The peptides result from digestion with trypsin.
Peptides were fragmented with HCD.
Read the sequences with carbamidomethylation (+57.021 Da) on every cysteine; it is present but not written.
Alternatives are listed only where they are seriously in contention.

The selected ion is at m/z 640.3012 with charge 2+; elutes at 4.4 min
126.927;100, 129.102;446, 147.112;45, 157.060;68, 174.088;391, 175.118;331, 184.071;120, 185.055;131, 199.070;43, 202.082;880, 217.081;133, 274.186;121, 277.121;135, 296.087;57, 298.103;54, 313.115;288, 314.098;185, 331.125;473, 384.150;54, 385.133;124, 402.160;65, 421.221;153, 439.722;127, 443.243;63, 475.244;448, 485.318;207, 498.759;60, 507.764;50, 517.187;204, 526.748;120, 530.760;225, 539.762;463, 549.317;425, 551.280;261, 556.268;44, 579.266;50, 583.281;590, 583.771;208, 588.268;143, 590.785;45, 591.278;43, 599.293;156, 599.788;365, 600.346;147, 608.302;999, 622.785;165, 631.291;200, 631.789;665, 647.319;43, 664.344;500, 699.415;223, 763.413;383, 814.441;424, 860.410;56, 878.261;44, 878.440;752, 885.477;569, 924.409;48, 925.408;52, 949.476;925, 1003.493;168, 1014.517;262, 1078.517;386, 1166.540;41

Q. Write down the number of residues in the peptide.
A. 11 residues.

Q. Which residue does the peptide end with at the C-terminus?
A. R, arginine.

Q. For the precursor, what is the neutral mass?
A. That works out to 1278.588 Da: (m/z − 1.00728) × 2.

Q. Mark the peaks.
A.
m/z 175.12: y1
m/z 274.19: y2
m/z 421.22: y3
m/z 549.32: y4
m/z 664.34: y5
m/z 763.41: y6
m/z 878.44: y7
m/z 439.72: y7^2
m/z 949.48: y8
m/z 475.24: y8^2
m/z 1078.52: y9
m/z 539.76: y9^2
m/z 583.28: y10^2
m/z 202.08: b2
m/z 331.13: b3
m/z 402.16: b4
m/z 517.19: b5
m/z 485.32: y4-CH4SO
m/z 600.35: y5-CH4SO
m/z 647.32: y5-NH3
m/z 699.42: y6-CH4SO
m/z 814.44: y7-CH4SO
m/z 885.48: y8-CH4SO
m/z 443.24: y8-CH4SO^2
m/z 1014.52: y9-CH4SO
m/z 507.76: y9-CH4SO^2
m/z 530.76: y9-H2O^2
m/z 551.28: y10-CH4SO^2
m/z 184.07: b2-H2O
m/z 185.06: b2-NH3
m/z 313.12: b3-H2O
m/z 314.10: b3-NH3
m/z 384.15: b4-H2O
m/z 385.13: b4-NH3
m/z 174.09: a2
m/z 608.30: p-CH4SO^2
m/z 631.29: p-H2O^2
m/z 631.79: p-NH3^2
m/z 199.07: SE-H2O internal
m/z 217.08: SE internal

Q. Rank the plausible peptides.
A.
1) NSEADVDKM[Oxidation]VR (0.99)